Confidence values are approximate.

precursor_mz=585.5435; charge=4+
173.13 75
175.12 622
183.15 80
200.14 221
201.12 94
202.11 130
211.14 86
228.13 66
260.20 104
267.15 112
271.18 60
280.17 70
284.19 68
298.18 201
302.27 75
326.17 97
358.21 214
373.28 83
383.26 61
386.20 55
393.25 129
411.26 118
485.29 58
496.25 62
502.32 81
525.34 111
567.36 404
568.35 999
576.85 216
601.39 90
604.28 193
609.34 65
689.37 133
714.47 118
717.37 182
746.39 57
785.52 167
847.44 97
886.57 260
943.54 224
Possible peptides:
#1 RAGDFGIVM[+15.9949]EDTAITHLSFSR, 90%
Chemical formula: C101H159N29O33S
Monoisotopic mass: 2338.1376 Da
Intensity explained: 22%
Backbone bonds with an ion: 7 of 20
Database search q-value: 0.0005
Measured neutral mass: 2338.145 Da
Labelled peaks:
  175.12 y1+
  604.28 b6+
  717.37 b7+
  689.37 a7+
  847.44 y7+
  609.34 y5+
  496.25 y4+
  746.39 y6+

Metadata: Sample species: Ectocarpus siliculosus. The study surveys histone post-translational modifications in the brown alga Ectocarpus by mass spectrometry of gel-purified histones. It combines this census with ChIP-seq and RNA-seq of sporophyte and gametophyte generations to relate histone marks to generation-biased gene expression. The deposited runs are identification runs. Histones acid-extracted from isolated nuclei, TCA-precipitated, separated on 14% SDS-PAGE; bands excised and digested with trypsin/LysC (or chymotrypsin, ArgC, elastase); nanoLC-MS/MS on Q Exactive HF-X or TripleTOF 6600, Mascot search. The sample: strain: Ec32; material: histones from isolated nuclei; extract: acid-extracted histones, SDS-PAGE gel band, protease digest. For digestion, trypsin was used. Spectra were acquired by HCD fragmentation; the instrument was Q Exactive HF-X.